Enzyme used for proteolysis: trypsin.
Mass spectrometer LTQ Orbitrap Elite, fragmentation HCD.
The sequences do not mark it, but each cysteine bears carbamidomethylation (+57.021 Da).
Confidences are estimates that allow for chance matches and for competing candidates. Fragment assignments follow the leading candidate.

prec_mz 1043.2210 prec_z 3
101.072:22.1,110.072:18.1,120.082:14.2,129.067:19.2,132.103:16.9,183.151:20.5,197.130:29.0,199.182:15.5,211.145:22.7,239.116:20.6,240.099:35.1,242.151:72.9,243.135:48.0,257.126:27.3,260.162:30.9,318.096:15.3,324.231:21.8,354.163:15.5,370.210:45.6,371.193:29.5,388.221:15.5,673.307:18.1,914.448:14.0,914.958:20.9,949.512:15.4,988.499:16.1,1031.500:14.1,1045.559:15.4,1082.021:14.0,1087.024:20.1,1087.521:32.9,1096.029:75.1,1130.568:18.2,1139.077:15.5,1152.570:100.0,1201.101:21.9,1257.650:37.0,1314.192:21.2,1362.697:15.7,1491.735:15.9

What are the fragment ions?
132.10 -> y1 +I, 260.16 -> y2 +Q, 388.22 -> y3 +Q, 318.10 -> b3 +DSD, 673.31 -> b6 +LEL, 1130.57 -> b10, 914.45 -> b16++, 1031.50 -> b18++ +FS, 1096.03 -> b19++ +E, 1152.57 -> b20++ +L, 1201.10 -> b21++ +P, 1257.65 -> b22++ +I, 1314.19 -> b23++ +L, 242.15 -> y2-H2O, 243.14 -> y2-NH3, 370.21 -> y3-H2O, 371.19 -> y3-NH3, 1087.02 -> b19-H2O++, 1087.52 -> b19-NH3++, 183.15 -> internal LP-CO, 211.15 -> internal LP, 239.12 -> internal HT, 257.13 -> internal QQ, 324.23 -> internal LPI, 101.07 -> Imm-Q, 110.07 -> Imm-H, 120.08 -> Imm-F

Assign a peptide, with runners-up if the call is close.
DSDLELITSRPAQYHTFSELPILIQQI - 99%

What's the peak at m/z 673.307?
Peak m/z 673.307 -> b6: the first 6 residues (DSDLEL), charge 1+.

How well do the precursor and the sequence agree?
The theoretical value, m/z 1043.2152, yields a relative error of +5.6 ppm.

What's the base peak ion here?
Assignment for m/z 1152.570: b20++, i.e. the first 20 residues (DSDLELITSRPAQYHTFSEL), charge 2+.